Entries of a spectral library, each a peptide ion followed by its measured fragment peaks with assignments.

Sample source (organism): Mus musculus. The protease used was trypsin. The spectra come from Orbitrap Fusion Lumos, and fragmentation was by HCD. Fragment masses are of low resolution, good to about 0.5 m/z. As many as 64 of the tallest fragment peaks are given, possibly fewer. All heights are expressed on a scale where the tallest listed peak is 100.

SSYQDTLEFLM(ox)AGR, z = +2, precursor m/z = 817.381
136.04 | 100.0 = immonium Y
147.05 | 28.6 = a(2)
175.13 | 19.8 = y(1) or b(2)
181.06 | 14.9
232.17 | 14.0 = y(2)
244.05 | 13.1
292.08 | 43.8
303.10 | 26.8 = y(3)
320.09 | 40.4 = b(3)-H2O
327.12 | 13.7
338.15 | 13.4 = b(3)
355.05 | 24.2
386.14 | 13.4
407.15 | 27.3
450.16 | 43.1 = y(4)
466.13 | 13.6 = b(4)
563.23 | 41.2 = y(5)
581.19 | 17.8 = b(5)
629.29 | 12.4
639.70 | 22.0
640.09 | 17.8
640.62 | 15.6
646.28 | 44.7
647.18 | 13.6
649.23 | 13.4 = y(11)++
664.12 | 15.9 = b(6)-H2O
682.11 | 16.9 = b(6)
689.35 | 14.7
710.31 | 76.7 = y(6)
711.28 | 37.4 = y(6) isotope
728.30 | 18.6
753.26 | 12.9
775.30 | 25.0
776.28 | 12.2
777.32 | 17.6 = b(7)-H2O
785.30 | 20.9
785.84 | 34.8
786.44 | 17.4
789.34 | 23.2
799.26 | 17.1
808.37 | 24.8 = precursor-H2O++
820.06 | 12.4
839.36 | 99.4 = y(7)
840.36 | 47.2 = y(7) isotope
888.41 | 21.6
889.44 | 19.0
952.39 | 64.7 = y(8)
953.38 | 30.6 = y(8) isotope
954.38 | 13.4
989.43 | 22.4
1053.45 | 58.2 = y(9)
1054.48 | 51.8
1055.49 | 16.9
1085.97 | 39.0
1104.45 | 32.7
1105.41 | 16.2
1150.44 | 15.4 = y(10)-H2O
1168.47 | 97.7 = y(10)
1169.44 | 78.1 = y(10) isotope
1170.47 | 32.1
1232.49 | 12.4
1279.48 | 12.5 = y(11)-NH3
1296.51 | 40.3 = y(11)
1297.43 | 26.6 = y(11) isotope
Match probability: 99%